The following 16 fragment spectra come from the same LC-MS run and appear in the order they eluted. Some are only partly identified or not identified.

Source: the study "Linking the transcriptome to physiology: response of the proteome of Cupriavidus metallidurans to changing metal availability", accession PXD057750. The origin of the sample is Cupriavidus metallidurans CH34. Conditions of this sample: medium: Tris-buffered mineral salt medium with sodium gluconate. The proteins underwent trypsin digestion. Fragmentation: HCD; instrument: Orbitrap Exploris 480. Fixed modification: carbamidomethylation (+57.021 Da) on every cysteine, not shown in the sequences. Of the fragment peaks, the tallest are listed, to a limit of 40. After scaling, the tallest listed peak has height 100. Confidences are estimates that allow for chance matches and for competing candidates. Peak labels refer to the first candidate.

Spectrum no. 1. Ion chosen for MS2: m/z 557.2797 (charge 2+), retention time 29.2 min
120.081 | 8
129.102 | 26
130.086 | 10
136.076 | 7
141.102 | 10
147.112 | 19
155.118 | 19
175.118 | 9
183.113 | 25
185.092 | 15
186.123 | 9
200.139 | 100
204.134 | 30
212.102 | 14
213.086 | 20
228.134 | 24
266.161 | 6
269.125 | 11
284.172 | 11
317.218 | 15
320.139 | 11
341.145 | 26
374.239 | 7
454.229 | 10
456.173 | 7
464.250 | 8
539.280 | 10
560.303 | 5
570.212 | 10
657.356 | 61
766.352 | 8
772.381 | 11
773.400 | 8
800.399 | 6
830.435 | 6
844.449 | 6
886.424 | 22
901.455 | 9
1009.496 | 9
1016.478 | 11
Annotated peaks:
m/z 147.112: y1 +K
m/z 204.134: y2 +G
m/z 317.218: y3 +I
m/z 560.303: y5 +NE
m/z 657.356: y6 +P
m/z 772.381: y7 +D
m/z 886.424: y8 +N
m/z 228.134: b2 +NL
m/z 129.102: y1-H2O
m/z 130.086: y1-NH3
m/z 186.123: y2-H2O
m/z 200.139: a2
m/z 185.092: DP-CO internal
m/z 212.102: PN internal
m/z 213.086: DP internal
m/z 341.145: PNE internal
m/z 454.229: PNEI internal
m/z 456.173: DPNE internal
Putative peptide: NLNDPNEIGK
How sure: firm
Molecular formula: C46H76N14O18
Backbone bonds with an ion: 7 of 9
Source protein: 2-hydroxychromene-2-carboxylate isomerase (Rmet_4196, Q1LFL3)

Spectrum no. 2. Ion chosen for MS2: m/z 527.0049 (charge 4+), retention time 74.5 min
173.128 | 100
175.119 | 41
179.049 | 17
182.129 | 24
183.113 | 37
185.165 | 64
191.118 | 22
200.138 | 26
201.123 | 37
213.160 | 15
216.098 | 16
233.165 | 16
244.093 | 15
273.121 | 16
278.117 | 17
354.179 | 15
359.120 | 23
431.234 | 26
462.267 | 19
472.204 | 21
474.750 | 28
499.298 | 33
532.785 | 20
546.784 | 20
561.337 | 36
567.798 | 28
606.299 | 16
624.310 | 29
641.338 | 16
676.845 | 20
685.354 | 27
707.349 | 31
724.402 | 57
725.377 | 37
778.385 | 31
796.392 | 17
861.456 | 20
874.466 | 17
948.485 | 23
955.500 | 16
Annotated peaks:
m/z 175.119: y1 +R
m/z 874.466: y7
Putative peptide: KEDQDAYLHMLEEAEKR
How sure: tentative
Likely co-fragmented peptide: QVAFSVSHYVSTVR, 3+, precursor 527.28. Ions: y4 462.267, y5 561.337, y6 724.402, y7 861.456, y8 948.485

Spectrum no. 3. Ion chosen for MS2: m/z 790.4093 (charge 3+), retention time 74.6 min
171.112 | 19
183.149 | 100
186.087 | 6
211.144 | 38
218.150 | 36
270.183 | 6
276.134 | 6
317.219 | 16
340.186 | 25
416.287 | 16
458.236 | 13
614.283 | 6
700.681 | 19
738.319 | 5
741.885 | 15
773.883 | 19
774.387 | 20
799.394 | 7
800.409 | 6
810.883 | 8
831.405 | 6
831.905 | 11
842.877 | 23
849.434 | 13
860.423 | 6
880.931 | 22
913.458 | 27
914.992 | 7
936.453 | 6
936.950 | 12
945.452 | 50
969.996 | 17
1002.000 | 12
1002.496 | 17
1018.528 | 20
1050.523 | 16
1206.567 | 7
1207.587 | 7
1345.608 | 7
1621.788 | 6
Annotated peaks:
m/z 218.150: y2 +AK
m/z 317.219: y3 +V
m/z 416.287: y4 +V
m/z 773.883: y16^2+
m/z 831.405: y17^2+ +D
m/z 880.931: y18^2+ +V
m/z 945.452: y19^2+ +E
m/z 1002.000: y20^2+ +I
m/z 1050.523: y21^2+ +P
m/z 700.681: y21^3+
m/z 171.112: b2 +LG
m/z 270.183: b3 +V
m/z 741.885: y16-CH4SO^2+
m/z 799.394: y17-CH4SO^2+
m/z 913.458: y19-CH4SO^2+
m/z 936.453: y19-H2O^2+
m/z 936.950: y19-NH3^2+
m/z 969.996: y20-CH4SO^2+
m/z 1018.528: y21-CH4SO^2+
m/z 340.186: PIE internal
m/z 774.387: y16^2+ 13C
m/z 831.905: y17^2+ 13C
m/z 1002.496: y20^2+ 13C
Putative peptide: LGVPIEVDNRPGASGTM(ox)AGDVVAK
How sure: good
Molecular formula: C100H169N29O35S
Backbone bonds with an ion: 10 of 23
Source protein: Extra-cytoplasmic Solute Receptor (bug, Q1LI94)

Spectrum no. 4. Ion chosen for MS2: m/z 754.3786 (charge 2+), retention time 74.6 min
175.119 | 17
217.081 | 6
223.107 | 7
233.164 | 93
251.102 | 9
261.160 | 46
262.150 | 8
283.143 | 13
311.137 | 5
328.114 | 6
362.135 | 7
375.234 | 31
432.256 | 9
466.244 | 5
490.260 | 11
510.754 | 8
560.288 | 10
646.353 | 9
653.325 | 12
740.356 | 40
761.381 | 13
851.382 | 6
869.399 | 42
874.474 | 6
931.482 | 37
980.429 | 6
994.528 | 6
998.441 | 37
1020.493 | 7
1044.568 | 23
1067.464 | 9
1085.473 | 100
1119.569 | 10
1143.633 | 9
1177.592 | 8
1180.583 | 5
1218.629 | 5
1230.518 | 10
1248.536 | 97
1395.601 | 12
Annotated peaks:
m/z 994.528: y9
m/z 1180.583: y10 +W
m/z 311.137: b4-NH3
Putative peptide: AAGQWSQYAEVAVK
How sure: tentative
Likely co-fragmented peptide: LFYSEESYDLSR, 2+, precursor 754.85. Ions: y1 175.119, b2 261.160, y2 262.150, y3 375.234, y4 490.260, y5 653.325, y6 740.356, y7 869.399, y8 998.441, y9 1085.473, y10 1248.536, y11 1395.601

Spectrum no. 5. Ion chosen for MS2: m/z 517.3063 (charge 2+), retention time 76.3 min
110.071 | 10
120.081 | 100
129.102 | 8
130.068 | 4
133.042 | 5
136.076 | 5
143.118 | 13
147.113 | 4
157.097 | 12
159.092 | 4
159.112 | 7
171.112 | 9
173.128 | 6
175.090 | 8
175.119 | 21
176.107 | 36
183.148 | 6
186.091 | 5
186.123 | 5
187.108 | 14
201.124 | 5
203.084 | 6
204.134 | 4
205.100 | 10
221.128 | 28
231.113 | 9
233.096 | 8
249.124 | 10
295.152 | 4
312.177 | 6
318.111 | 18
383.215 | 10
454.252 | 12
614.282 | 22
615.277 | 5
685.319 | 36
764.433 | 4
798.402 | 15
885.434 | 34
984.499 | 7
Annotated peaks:
m/z 147.113: y1 +K
m/z 204.134: y2 +G
m/z 764.433: y7
m/z 171.112: b2 +GL
m/z 129.102: y1-H2O
m/z 186.123: y2-H2O
m/z 187.108: y2-NH3
m/z 143.118: a2
m/z 136.076: imm(Y)
Putative peptide: GLVGNIYLGK
How sure: good
Molecular formula: C48H80N12O13
Backbone bonds with an ion: 4 of 9
Source protein: Ribonuclease G (rng, Q1LQB2)
Likely co-fragmented peptide: FTMADVSLACAAHR, 3+, precursor 517.25. Ions: y1 175.119, b2 249.124, y2 312.177, y3 383.215, y4 454.252, y5 614.282, y6 685.319, y7 798.402, y8 885.434, y9 984.499

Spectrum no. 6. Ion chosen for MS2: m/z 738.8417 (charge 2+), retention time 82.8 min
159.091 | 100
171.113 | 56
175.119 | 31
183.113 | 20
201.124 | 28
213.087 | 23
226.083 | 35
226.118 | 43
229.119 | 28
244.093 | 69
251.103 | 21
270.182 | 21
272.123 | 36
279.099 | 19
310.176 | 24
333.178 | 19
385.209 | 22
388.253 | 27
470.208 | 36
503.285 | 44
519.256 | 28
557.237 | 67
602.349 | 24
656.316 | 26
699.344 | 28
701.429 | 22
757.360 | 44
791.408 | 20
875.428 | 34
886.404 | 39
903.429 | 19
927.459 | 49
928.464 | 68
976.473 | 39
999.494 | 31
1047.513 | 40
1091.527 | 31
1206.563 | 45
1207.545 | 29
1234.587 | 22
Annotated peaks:
m/z 333.178: y3 +ADK
m/z 519.256: y4 +W
m/z 875.428: y8
m/z 976.473: y9 +T
m/z 1047.513: y10 +A
m/z 244.093: b2 +EN
m/z 226.083: b2-H2O
m/z 159.091: imm(W)
Putative peptide: ENWATGGELWADK
How sure: firm
Molecular formula: C66H93N17O22
Backbone bonds with an ion: 6 of 12
Source protein: Tautomerase (Rmet_0808, Q1LQ82)

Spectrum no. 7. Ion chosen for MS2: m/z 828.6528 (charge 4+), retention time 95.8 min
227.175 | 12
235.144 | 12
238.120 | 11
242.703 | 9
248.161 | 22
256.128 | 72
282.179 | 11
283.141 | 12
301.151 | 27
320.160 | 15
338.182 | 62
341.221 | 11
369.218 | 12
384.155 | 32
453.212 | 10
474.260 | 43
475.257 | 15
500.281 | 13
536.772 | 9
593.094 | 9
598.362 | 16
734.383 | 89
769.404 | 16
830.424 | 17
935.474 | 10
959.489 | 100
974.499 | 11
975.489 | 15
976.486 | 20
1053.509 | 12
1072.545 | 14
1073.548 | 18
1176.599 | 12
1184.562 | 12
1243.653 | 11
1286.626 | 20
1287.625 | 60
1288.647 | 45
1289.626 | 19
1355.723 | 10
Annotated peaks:
m/z 248.161: y2 +TK
m/z 474.260: y4 +PE
m/z 935.474: y8
m/z 1072.545: y9 +H
m/z 536.772: y9^2+
m/z 1355.723: y12 +IAV
m/z 384.155: b3 +YGY
m/z 1073.548: y9 13C
Putative peptide: YGYVIECTGVDKDADGNVIAVHANYLPETK
How sure: tentative

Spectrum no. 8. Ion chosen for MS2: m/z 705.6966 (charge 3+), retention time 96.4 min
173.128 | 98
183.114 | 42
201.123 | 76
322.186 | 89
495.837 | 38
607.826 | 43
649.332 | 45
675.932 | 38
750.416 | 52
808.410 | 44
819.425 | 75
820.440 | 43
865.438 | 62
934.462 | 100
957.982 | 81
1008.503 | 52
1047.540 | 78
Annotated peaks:
m/z 322.186: y2 +FR
m/z 649.332: y5 +PTE
m/z 819.425: y7 +LG
m/z 934.462: y8 +D
m/z 1047.540: y9 +L
m/z 750.416: y14^2+
m/z 865.438: y16^2+ +DD
m/z 957.982: y18^2+ +GQ
m/z 1008.503: y19^2+ +T
m/z 201.123: b2 +VT
m/z 183.114: b2-H2O
m/z 173.128: a2
Putative peptide: VTGQDDGGPIKLDLGPTEFR
How sure: good
Molecular formula: C92H147N25O32
Backbone bonds with an ion: 9 of 19
Source protein: Phosphate regulon transcriptional regulatory protein PhoB (phoB, Q1LLB7)

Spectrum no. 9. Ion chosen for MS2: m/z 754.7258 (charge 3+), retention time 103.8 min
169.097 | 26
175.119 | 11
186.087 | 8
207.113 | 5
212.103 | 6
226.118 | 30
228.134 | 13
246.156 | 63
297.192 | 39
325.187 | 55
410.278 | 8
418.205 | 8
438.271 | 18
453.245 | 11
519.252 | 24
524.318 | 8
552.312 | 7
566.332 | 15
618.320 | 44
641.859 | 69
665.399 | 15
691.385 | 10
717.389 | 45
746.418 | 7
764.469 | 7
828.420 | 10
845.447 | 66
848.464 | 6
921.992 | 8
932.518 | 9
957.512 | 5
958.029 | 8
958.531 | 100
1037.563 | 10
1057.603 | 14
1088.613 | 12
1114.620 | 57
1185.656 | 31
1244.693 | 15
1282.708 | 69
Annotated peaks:
m/z 175.119: y1 +R
m/z 746.418: y7
m/z 932.518: y9 +SV
m/z 1088.613: y11 +GV
m/z 1244.693: y13 +GV
m/z 691.385: y14^2+ +H
m/z 848.464: y18^2+
m/z 921.992: y19^2+ +F
m/z 957.512: y20^2+ +A
m/z 186.087: b3 +GGA
Putative peptide: GGAYAFSGGLHGVGVSVTNALATR
How sure: good
Molecular formula: C99H156N30O31
Backbone bonds with an ion: 10 of 23
Source protein: DNA topoisomerase 4 subunit B (parE, Q1LKC8)
Likely co-fragmented peptide: AGVPAGVLQVVTGDAR, 2+, precursor 755.42. Ions: b3 228.134, y2 246.156, b4 325.187, y4 418.205, b6 453.245, y5 519.252, b7 552.312, y6 618.320, b8 665.399, y7 717.389, y8 845.447, y9 958.531, y10 1057.603, y11 1114.620, y12 1185.656, y13 1282.708

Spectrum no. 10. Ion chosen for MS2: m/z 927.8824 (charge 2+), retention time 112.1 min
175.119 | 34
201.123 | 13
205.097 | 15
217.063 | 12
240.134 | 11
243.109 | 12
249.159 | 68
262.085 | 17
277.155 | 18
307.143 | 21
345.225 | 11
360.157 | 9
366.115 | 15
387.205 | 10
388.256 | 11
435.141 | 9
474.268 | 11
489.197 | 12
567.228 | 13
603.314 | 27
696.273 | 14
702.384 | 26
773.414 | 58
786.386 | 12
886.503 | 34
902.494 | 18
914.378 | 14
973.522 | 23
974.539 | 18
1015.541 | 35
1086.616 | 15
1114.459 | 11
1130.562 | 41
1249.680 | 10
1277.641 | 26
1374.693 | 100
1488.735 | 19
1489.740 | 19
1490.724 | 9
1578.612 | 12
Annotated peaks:
m/z 307.143: y2 +CK
m/z 567.228: y4 +ME
m/z 696.273: y5 +E
m/z 914.378: y7 +AF
m/z 1114.459: y9 +AE
m/z 1578.612: y13
m/z 277.155: b2 +YI
m/z 249.159: a2
Putative peptide: YISDDFAEAFEMECK
How sure: good
Molecular formula: C81H115N17O29S2
Backbone bonds with an ion: 6 of 14
Source protein: Phosphoenolpyruvate synthase (pps, Q1LNE0)
Likely co-fragmented peptide: M(ox)SMNPFDEIAVEEAVR, 2+, precursor 927.43. Ions: y1 175.119, y3 345.225, b3 366.115, y4 474.268, y5 603.314, y6 702.384, y7 773.414, y8 886.503, y9 1015.541, y11 1277.641, y12 1374.693, y13 1488.735

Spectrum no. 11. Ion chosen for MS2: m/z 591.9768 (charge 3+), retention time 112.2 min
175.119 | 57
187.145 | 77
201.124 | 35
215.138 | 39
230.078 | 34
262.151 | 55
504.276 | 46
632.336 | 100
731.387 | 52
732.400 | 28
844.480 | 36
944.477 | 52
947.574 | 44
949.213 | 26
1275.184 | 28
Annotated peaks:
m/z 175.119: y1 +R
m/z 262.151: y2 +S
m/z 504.276: y4 +IE
m/z 632.336: y5 +Q
m/z 844.480: y7 +LV
m/z 215.138: b2 +TI
m/z 187.145: a2
m/z 230.078: ND internal
Putative peptide: TINDNICVLVQIESR
How sure: good
Molecular formula: C74H128N22O26S
Backbone bonds with an ion: 6 of 14
Source protein: Alpha-dehydro-beta-deoxy-D-glucarate aldolase (garL, Q1LMW0)

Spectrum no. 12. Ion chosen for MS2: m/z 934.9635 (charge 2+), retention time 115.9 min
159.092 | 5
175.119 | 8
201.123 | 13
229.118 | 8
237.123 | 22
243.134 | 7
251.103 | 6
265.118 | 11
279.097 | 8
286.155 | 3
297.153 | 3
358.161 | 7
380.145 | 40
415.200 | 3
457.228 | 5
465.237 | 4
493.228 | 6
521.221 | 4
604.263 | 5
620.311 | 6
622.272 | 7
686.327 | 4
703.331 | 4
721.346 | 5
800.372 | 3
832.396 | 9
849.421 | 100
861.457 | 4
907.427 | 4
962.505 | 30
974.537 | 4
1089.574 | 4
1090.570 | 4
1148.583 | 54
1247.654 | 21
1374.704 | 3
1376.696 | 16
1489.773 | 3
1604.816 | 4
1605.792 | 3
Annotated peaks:
m/z 175.119: y1 +R
m/z 849.421: y7
m/z 962.505: y8 +I
m/z 1148.583: y9 +W
m/z 1247.654: y10 +V
m/z 1376.696: y11 +E
m/z 1489.773: y12 +I
m/z 1604.816: y13 +D
m/z 265.118: b2 +TY
m/z 380.145: b3 +D
m/z 493.228: b4 +I
m/z 622.272: b5 +E
m/z 721.346: b6 +V
m/z 907.427: b7 +W
m/z 832.396: y7-NH3
m/z 604.263: b5-H2O
m/z 703.331: b6-H2O
m/z 237.123: a2
m/z 465.237: a4
m/z 201.123: DI-CO internal
m/z 229.118: DI internal
m/z 243.134: IE internal
m/z 251.103: YD-CO internal
m/z 279.097: YD internal
m/z 286.155: VW internal
m/z 297.153: PAQ internal
m/z 358.161: DIE internal
m/z 415.200: EVW internal
m/z 457.228: DIEV internal
m/z 521.221: YDIE internal
m/z 159.092: imm(W)
Putative peptide: TYDIEVWIPAQNTYR
How sure: firm
Molecular formula: C86H125N21O26
Backbone bonds with an ion: 8 of 14
Source protein: Serine--tRNA ligase (serS, Q1LQJ5)

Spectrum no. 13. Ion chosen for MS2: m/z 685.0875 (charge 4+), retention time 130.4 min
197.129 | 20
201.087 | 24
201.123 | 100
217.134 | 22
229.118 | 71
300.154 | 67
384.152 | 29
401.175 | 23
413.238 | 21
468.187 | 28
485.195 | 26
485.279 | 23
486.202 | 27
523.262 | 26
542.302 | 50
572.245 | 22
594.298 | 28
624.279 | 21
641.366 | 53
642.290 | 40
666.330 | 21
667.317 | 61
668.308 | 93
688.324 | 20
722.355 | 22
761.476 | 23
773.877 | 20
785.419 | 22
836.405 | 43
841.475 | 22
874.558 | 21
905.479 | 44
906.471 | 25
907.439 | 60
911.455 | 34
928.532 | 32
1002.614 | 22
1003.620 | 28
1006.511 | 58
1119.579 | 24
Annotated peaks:
m/z 523.262: y4
m/z 594.298: y5 +A
m/z 722.355: y6 +Q
m/z 836.405: y7 +N
m/z 907.439: y8 +A
m/z 1006.511: y9 +V
m/z 1119.579: y10 +I
m/z 229.118: b2 +DL
m/z 300.154: b3 +A
m/z 413.238: b4 +L
m/z 201.123: a2
m/z 401.175: QANS internal
Putative peptide: DLALAYSPGVAAACEEIVANQANSFR
How sure: good
Molecular formula: C118H185N33O40S
Backbone bonds with an ion: 10 of 25
Source protein: Fused malic enzyme oxidoreductase phosphotransacetylase (maeB1, Q1LIV8)

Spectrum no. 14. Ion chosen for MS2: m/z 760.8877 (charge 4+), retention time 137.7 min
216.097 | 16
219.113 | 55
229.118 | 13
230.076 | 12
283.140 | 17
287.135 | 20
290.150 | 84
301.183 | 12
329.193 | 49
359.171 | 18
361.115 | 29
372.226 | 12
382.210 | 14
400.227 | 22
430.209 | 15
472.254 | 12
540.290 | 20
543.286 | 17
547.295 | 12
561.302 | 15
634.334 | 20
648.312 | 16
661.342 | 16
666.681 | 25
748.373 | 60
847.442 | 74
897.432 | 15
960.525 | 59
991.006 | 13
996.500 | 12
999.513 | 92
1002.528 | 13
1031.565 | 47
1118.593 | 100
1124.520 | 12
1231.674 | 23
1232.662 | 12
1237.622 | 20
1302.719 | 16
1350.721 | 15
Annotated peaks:
m/z 290.150: y2 +DR
m/z 540.290: y4 +HL
m/z 219.113: y5^3+ +D
m/z 897.432: y7 +QN
m/z 996.500: y8 +V
m/z 1237.622: y10 +LQ
m/z 1350.721: y11 +L
m/z 634.334: y16^3+
m/z 999.513: y17^2+ +P
m/z 666.681: y17^3+
m/z 991.006: y17-NH3^2+
m/z 283.140: PAN internal
m/z 287.135: ASAG internal
m/z 382.210: PANV internal
m/z 648.312: PANVEH internal
Putative peptide: GIMNDIASAGIPANVEHLLQVQNDHLDR
How sure: good
Molecular formula: C129H210N40O43S
Backbone bonds with an ion: 9 of 27
Source protein: Sulfate adenylyltransferase subunit 2 (cysD, Q1LJJ0)

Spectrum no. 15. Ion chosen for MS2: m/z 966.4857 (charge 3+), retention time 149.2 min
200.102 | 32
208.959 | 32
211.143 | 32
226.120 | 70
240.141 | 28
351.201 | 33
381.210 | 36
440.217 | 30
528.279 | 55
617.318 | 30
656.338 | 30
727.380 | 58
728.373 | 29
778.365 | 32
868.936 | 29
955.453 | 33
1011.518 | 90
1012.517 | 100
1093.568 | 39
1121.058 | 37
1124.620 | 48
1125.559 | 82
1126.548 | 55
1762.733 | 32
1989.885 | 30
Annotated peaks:
m/z 381.210: y3 +YAK
m/z 528.279: y4 +F
m/z 656.338: y5 +Q
m/z 727.380: y6 +A
m/z 1011.518: y9 +GQV
m/z 1124.620: y10 +L
m/z 955.453: b8
m/z 1125.559: b10 +GL
m/z 1012.517: y9 13C
Putative peptide: KSPYFFNAGLFNQGAMLGQVAQFYAK
How sure: good
Molecular formula: C137H197N33O35S
Backbone bonds with an ion: 8 of 25
Source protein: Orotate phosphoribosyltransferase (pyrE, Q1LS40)

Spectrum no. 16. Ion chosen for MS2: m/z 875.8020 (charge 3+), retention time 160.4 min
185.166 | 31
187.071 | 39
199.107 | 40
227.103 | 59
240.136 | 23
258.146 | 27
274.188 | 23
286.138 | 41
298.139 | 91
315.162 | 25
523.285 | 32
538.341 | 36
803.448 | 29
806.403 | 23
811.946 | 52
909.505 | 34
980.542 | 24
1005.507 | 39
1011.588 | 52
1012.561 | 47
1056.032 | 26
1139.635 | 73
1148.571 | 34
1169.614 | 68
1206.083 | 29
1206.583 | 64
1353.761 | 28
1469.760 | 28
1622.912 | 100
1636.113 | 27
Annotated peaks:
m/z 538.341: y4
m/z 1011.588: y8
m/z 1139.635: y9 +Q
m/z 1353.761: y11 +TL
m/z 1622.912: y14 +PAT
m/z 811.946: y14^2+
m/z 1169.614: b22^2+
m/z 803.448: y14-NH3^2+
m/z 240.136: SAV-H2O internal
m/z 258.146: SAV internal
m/z 298.139: PEA internal
Putative peptide: GMPEALSAVFPATTLQTCIVHLIR
How sure: good
Molecular formula: C117H193N31O33S2
Backbone bonds with an ion: 6 of 23
Source protein: Mutator family transposase (tnpA, Q1LL29)